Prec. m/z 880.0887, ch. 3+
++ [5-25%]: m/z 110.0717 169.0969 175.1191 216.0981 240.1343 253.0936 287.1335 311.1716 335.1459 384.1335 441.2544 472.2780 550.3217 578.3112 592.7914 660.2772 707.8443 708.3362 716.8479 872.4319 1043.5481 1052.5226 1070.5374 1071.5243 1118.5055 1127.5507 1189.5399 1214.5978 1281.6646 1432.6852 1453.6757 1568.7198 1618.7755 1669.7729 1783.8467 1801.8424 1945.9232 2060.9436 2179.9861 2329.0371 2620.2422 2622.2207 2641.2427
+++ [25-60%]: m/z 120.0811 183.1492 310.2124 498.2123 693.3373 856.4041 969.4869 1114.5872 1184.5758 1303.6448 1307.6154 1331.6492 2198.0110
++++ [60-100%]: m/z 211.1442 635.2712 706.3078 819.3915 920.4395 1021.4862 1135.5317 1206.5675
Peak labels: y1 (175.1191), y2 (335.1459), y3 (498.2123), y4 (635.2712), y5 (706.3078), y6 (819.3915), y7 (920.4395), y8 (1021.4862), y9 (1135.5317), y10 (1206.5675), y11 (1307.6154), y14 (1568.7198), y15 (1669.7729), y17 (1945.9232), y18 (2060.9436), y19 (2198.0110), y20 (2329.0371), b2 (211.1442), b3 (310.2124), b4 (441.2544), b5 (578.3112), b6 (693.3373), b7 (856.4041), b8 (969.4869), b9 (1070.5374), b10 (1127.5507), b11 (1184.5758), b11++ (592.7914), b12 (1331.6492), b13 (1432.6852), b13++ (716.8479), y9-NH3 (1118.5055), y10-NH3 (1189.5399), y19-H2O (2179.9861), b9-H2O (1052.5226), b13-H2O++ (707.8443), b17-H2O (1801.8424), a2 (183.1492), a12 (1303.6448), int NT (216.0981), int HD (253.0936), int TAN (287.1335), int MHD (384.1335), imm H (110.0717), imm F (120.0811)
Candidate sequences:
1. PIVMHDYLTGGFTANTTLAHYC[+57.0215]R | almost certain
Elemental formula: C117H176N32O34S2 | Precursor mass error: -1.0 ppm | Backbone bonds with an ion: 21 of 22 | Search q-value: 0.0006 | Measured neutral mass: 2637.244 Da | Order not fixed by the main ion series: P1-I2

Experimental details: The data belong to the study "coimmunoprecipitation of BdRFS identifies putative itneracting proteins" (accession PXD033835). The sample originates from Brachypodium distachyon. Conditions of this sample: material: leaf; health: healthy; extract: co-immunoprecipitation eluate, in-gel trypsin digest. Digestion of the proteins employed trypsin. What were the spectra measured on? Q Exactive HF. Processing: isotope clusters collapsed and converted to charge 1; other peaks left as measured.